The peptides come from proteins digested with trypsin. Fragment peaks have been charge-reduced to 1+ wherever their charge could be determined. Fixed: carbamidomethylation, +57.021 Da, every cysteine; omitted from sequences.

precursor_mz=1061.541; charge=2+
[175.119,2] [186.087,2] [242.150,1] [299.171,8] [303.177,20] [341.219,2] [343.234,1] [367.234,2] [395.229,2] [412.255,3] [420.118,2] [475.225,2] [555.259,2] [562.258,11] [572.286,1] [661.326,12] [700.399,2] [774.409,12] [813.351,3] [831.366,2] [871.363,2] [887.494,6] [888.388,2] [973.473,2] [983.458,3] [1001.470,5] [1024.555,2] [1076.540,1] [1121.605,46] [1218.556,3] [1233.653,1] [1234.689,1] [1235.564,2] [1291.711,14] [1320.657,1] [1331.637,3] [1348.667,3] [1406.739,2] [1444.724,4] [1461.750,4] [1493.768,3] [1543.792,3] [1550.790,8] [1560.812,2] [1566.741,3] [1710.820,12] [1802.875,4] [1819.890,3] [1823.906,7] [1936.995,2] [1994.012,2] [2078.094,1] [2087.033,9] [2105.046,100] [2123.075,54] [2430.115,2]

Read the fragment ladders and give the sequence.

The neutral mass calculated from the precursor m/z 1061.541 and charge 2+ is 2121.067 Da.

For the y series, read from the C-terminus and start from water plus a proton (19.018):
y1 175.119: +156.101 = R
y2 303.177: +128.058 = Q
y4 475.225: +172.048 = maybe D + G; order not shown
y5 562.258: +87.033 = S
y6 661.326: +99.068 = V
y7 774.409: +113.083 = L/I
y8 887.494: +113.085 = L/I
y9 1024.555: +137.061 = H
y10 1121.605: +97.050 = P
y11 1234.689: +113.084 = L/I
y12 1291.711: +57.022 = G
y13 1406.739: +115.028 = D
y14 1493.768: +87.029 = S
y15 1550.790: +57.022 = G
y16 1710.820: +160.030 = C(+57.02)
y17 1823.906: +113.086 = L/I
y18 1936.995: +113.089 = L/I
y19 1994.012: +57.017 = G
The whole peptide (MH+) lies 128.06 above the last y ion, matching Q

b series, reading in from the N-terminus, initial value a proton (1.007):
b2 186.087: +185.080 = maybe A + N, or G + Q; order not shown
b3 299.171: +113.084 = L/I
b4 412.255: +113.084 = L/I
b5 572.286: +160.031 = C(+57.02)
b(n) 831.366: +259.080 = maybe C(+57.02) + V, or M + Q; order not shown
b(n) 888.388: +57.022 = G
b(n) 1001.470: +113.082 = L/I
b(n) 1348.667: +347.197 = a gap that this step does not resolve
b(n) 1461.750: +113.083 = L/I
b(n) 1560.812: +99.062 = V
b(n) 1819.890: +259.078 = a gap that this step does not resolve
Interval from the last b ion to the full peptide (MH+ less H2O): 284.17 = maybe Q + R; order not shown

What the steps support is QGLLCGSDGLPHLLVS<172.048>QR; they leave the rest open. I and L are not distinguished.

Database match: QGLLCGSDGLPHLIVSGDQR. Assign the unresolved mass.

172.048: GD, 172.048 by calculation
The peptide's calculated mass is 2121.064 Da.

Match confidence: high
Annotated peaks:
mz,ion
175.12,y1
186.09,b2
299.17,b3
303.18,y2
395.23,b4-NH3
412.26,b4
420.12,internal CGSD
475.23,y4
555.26,b5-NH3
562.26,y5
572.29,b5
661.33,y6
774.41,y7
813.35,b8-H2O
831.37,b8
871.36,b9-NH3
887.49,y8
888.39,b9
973.47,a10
983.46,b10-H2O
1001.47,b10
1024.56,y9
1121.61,y10
1218.56,b12-NH3
1234.69,y11
1291.71,y12
1331.64,b13-NH3
1348.67,b13
1406.74,y13
1444.72,b14-NH3
1461.75,b14
1493.77,y14
1543.79,b15-NH3
1550.79,y15
1560.81,b15
1710.82,y16
1802.88,b18-NH3
1819.89,b18
1823.91,y17
1937.00,y18
1994.01,y19